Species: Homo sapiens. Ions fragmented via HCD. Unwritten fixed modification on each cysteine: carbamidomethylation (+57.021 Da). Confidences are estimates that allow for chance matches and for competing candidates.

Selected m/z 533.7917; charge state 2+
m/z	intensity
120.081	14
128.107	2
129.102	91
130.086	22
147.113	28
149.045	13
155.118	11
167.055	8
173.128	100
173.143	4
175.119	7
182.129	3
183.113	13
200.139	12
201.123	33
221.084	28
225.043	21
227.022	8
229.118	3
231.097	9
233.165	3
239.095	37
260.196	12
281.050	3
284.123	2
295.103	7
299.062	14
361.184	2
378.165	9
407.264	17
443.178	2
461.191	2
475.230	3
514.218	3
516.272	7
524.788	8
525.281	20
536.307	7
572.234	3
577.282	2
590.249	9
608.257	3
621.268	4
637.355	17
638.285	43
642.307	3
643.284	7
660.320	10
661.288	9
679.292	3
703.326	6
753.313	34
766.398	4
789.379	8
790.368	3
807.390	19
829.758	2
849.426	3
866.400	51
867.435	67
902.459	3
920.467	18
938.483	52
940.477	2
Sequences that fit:
#1 KATETEFIK (0.99)
Mods: none | Chemical formula: C48H79N11O16 | Precursor error: -1.7 ppm | Explained intensity: 41% | Source protein: Testis-expressed protein 2 (TEX2, Q8IWB9) | Taxon: Homo sapiens | Residues the ladder does not order: none
Labelled peaks:
mz,ion
147.11,y1
260.20,y2
407.26,y3
536.31,y4
637.36,y5
766.40,y6
938.48,y8
200.14,b2
660.32,b6
807.39,b7
920.47,b8
129.10,y1-H2O
130.09,y1-NH3
182.13,b2-H2O
183.11,b2-NH3
642.31,b6-H2O
789.38,b7-H2O
790.37,b7-NH3
902.46,b8-H2O
524.79,precursor-H2O(2+)
525.28,precursor-NH3(2+)
378.17,internal TEF
461.19,internal TETE
120.08,imm. F